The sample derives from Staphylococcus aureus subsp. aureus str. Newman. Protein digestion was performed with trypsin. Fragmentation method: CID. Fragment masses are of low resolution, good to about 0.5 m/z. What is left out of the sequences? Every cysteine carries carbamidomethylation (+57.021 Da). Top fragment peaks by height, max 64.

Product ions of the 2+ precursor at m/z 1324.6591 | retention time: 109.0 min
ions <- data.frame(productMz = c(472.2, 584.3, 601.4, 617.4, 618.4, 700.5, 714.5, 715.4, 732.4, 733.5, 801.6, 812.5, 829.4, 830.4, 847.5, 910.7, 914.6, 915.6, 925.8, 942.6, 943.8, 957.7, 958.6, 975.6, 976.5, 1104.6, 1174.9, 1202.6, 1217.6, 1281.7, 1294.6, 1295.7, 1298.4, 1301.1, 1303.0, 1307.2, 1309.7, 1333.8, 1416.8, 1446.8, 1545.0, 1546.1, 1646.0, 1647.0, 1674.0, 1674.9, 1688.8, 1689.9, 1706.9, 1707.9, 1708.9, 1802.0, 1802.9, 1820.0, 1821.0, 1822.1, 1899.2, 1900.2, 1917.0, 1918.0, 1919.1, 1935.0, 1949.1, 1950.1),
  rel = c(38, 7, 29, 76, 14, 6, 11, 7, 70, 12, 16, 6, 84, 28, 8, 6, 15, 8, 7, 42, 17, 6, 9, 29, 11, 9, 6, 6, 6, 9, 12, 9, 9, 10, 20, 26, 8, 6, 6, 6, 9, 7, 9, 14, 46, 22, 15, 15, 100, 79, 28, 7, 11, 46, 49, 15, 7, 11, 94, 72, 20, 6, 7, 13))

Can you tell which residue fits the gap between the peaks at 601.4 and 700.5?
The distance between the peaks is 99.1, which fits the residue mass of valine (V), 99.1.

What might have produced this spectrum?
SRLDEVEIPYQTLEQDDIESIR
P(correct): 99%

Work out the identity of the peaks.
b4 (472.2), b5-NH3 (584.3), b5 (601.4), y5 (617.4), y5 isotope (618.4), b6 (700.5), y6-H2O (714.5), y6 (732.4), y6 isotope (733.5), a7 (801.6), b7-NH3 (812.5), b7 (829.4), y7 (847.5), y15²⁺ (910.7), a8 (914.6), b8 (942.6), b8 isotope (943.8), y8-H2O (957.7), y8-NH3 (958.6), y8 (975.6), y8 isotope (976.5), y9 (1104.6), a10 (1174.9), b10 (1202.6), y10 (1217.6), y12 (1446.8), b13 (1545.0), b13 isotope (1546.1), b14 (1674.0), b14 isotope (1674.9), y14-H2O (1688.8), y14 (1706.9), y14 isotope (1707.9), y15-NH3 (1802.9), y15 (1820.0), y15 isotope (1821.0), b16 (1917.0), b16 isotope (1918.0), y16 (1949.1)